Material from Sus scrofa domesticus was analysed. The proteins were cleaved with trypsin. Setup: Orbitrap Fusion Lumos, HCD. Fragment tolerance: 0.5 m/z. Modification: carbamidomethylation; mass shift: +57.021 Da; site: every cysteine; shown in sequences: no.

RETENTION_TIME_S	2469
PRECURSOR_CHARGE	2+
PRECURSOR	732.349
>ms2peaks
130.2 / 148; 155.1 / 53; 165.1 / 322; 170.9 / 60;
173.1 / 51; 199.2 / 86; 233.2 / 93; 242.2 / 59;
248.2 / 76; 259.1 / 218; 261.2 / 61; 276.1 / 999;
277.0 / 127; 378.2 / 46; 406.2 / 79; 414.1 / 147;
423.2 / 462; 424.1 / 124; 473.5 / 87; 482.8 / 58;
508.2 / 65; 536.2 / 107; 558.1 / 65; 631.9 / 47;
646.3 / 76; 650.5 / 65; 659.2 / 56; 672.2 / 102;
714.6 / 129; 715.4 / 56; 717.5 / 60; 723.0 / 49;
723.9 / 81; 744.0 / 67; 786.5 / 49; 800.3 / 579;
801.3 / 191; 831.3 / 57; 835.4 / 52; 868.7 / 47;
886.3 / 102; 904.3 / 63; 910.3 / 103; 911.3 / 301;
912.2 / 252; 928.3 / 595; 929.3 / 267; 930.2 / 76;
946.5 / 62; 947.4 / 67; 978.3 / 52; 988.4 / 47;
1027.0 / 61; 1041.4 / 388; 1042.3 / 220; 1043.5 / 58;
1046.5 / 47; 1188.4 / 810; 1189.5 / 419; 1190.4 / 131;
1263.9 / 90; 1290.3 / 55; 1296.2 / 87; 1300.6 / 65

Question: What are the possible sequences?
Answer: FQFIQGAEESGDK[Label:13C(6)15N(2)]
Confidence: 0.99

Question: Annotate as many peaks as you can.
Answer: 155.1 y1 | 414.1 y4 | 672.2 y6 | 800.3 y8 | 928.3 y9 | 1041.4 y10 | 1188.4 y11 | 276.1 b2 | 423.2 b3 | 536.2 b4 | 910.3 y9-H2O | 911.3 y9-NH3 | 259.1 b2-NH3 | 406.2 b3-NH3 | 646.3 b5-H2O | 904.3 b8-NH3 | 248.2 a2 | 508.2 a4 | 424.1 b3 13C | 801.3 y8 13C | 929.3 y9 13C | 1042.3 y10 13C | 1189.5 y11 13C

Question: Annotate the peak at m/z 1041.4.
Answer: The identity of the m/z 1041.4 peak is y10: the last 10 residues (IQGAEESGDK), charge 1+.

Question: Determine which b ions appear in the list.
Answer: b2, b3 and b4.